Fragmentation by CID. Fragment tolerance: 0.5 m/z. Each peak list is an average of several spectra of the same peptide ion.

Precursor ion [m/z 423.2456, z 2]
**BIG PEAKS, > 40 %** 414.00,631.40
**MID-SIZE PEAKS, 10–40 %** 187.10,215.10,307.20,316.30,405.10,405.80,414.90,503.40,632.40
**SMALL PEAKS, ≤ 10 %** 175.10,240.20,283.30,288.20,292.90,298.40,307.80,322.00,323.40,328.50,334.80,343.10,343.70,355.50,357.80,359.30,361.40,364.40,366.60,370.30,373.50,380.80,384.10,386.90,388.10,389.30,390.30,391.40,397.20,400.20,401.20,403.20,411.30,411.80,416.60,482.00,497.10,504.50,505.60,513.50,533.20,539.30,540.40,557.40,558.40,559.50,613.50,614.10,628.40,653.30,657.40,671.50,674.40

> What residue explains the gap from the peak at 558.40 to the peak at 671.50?
The spacing comes out at 113.10. That corresponds to leucine or isoleucine (L/I), residue mass 113.08.

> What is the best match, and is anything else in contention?
TLQSQIR
P(correct): 0.95

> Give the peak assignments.
y5: 631.40
p-H2O++: 414.00
y4: 503.40
a2: 187.10
y5++: 316.30
y5 isotope: 632.40
b2: 215.10
y5-H2O++: 307.20
y2: 288.20
b5: 558.40
y1: 175.10
y4 isotope: 504.50
b6: 671.50
b5 isotope: 559.50

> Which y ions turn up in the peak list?
y1, y2, y4 and y5.